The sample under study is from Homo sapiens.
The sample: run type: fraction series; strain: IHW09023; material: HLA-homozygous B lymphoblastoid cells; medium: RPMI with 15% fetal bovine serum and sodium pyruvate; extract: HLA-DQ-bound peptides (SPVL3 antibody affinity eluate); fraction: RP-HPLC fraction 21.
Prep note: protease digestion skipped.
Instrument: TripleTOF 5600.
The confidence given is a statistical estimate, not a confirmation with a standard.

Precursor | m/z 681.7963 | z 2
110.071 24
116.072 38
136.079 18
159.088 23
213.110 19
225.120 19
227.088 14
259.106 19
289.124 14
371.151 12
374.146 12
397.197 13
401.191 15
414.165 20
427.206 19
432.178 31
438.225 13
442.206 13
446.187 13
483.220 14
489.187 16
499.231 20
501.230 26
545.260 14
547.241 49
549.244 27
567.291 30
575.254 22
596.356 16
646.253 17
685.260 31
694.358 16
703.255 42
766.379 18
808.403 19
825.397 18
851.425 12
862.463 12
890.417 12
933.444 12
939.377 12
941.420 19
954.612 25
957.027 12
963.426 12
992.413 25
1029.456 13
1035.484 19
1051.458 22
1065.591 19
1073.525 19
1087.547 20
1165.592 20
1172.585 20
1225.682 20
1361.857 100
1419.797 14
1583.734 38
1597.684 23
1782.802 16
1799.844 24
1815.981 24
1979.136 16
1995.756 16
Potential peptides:
1) SDNWEAITGTGDP, fairly high
Calculated mass: 1361.5735 Da; Taxon: Homo sapiens; Residues the ladder does not order: S1-A6, G9-D12
Annotated peaks:
m/z 116.072: y1+
m/z 446.187: y5+
m/z 547.241: y6+
m/z 703.255: b6+
m/z 371.151: y4-H2O+
m/z 685.260: b6-H2O+